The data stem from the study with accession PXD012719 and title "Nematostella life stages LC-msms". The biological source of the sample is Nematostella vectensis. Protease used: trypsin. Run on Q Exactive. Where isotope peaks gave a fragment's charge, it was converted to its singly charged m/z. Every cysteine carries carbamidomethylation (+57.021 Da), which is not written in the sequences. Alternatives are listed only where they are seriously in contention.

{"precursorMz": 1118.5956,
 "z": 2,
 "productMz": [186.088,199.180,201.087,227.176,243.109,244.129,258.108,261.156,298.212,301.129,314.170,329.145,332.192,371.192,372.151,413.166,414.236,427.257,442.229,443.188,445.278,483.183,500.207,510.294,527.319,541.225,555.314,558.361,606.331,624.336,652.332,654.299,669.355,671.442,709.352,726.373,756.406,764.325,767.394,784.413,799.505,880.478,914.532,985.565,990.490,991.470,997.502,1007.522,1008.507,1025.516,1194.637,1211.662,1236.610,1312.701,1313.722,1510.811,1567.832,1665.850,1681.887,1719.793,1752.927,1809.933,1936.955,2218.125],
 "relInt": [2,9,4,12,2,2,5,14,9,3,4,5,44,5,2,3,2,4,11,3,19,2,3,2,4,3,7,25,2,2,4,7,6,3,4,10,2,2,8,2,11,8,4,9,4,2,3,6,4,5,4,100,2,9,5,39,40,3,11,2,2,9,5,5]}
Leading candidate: IIAEGANGPTTPEADQILIANK
Confidence in the match: confident
Theoretical neutral mass: 2235.1747 Da; Precursor mass error: +0.9 ppm; Share of listed intensity explained: 85%; Bonds covered: 17 of 21; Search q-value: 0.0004; From protein: Glutamate dehydrogenase (NEMVEDRAFT_v1g243194, A7S6F3); Location: 383-404; Protein's organism: Nematostella vectensis; Order not fixed by the main ion series: P9-T10, P12-E13, N21-K22
Peak labels:
int AN: 186.09
a2: 199.18
int AE: 201.09
b2: 227.18
int GAN: 243.11
y2-NH3: 244.13
int AEG: 258.11
y2: 261.16
b3: 298.21
int IAE: 314.17
int AEGA: 329.15
y3: 332.19
int IAEG: 371.19
int EGAN: 372.15
int PEAD: 413.17
b4: 427.26
y4: 445.28
a6: 527.32
int PEADQ: 541.23
b6: 555.31
y5: 558.36
y11^2+: 606.33
b7-NH3: 652.33
b7: 669.36
y6: 671.44
b8-NH3: 709.35
b8: 726.37
y15^2+: 784.41
y7: 799.51
y8: 914.53
y9: 985.57
b11-H2O: 1007.52
b11-NH3: 1008.51
b11: 1025.52
y11-NH3: 1194.64
y11: 1211.66
y12: 1312.70
y14: 1510.81
y15: 1567.83
y16: 1681.89
y17: 1752.93
y18: 1809.93